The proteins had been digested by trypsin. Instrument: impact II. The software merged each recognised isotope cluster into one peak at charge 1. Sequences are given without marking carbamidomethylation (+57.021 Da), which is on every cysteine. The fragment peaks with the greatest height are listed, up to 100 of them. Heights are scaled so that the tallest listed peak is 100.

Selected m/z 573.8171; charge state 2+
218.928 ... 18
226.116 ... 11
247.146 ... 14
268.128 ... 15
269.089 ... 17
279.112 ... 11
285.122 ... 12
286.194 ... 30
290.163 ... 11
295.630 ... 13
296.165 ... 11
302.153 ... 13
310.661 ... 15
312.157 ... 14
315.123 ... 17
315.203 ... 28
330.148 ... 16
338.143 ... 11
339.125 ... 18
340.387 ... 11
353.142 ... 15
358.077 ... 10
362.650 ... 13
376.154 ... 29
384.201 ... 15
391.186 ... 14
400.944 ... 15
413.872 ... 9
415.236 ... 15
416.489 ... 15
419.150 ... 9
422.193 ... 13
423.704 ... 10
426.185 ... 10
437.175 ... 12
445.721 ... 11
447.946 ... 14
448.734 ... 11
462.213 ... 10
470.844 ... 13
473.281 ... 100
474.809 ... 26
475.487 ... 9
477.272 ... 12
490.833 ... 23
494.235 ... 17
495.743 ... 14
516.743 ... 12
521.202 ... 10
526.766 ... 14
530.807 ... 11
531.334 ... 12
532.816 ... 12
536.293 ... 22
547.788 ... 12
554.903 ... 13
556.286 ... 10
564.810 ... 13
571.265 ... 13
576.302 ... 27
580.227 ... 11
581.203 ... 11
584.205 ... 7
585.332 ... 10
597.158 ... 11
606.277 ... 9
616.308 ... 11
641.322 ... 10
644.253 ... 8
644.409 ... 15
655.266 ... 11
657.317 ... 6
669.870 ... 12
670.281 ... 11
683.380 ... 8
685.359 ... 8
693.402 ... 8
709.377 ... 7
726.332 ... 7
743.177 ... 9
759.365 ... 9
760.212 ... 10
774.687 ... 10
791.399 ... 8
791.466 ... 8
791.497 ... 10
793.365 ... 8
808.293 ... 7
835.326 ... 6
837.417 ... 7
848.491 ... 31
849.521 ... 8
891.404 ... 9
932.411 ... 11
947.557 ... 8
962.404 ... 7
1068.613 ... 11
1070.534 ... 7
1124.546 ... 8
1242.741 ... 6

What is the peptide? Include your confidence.
SNPGFIVEKR
Reliability: very high, 99%

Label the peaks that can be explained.
338.143 b4-H2O, 339.125 b4-NH3, 415.236 y3-NH3, 473.281 y8++, 531.334 y4, 564.810 parent-H2O++, 616.308 b6, 644.409 y5, 791.466 y6, 848.491 y7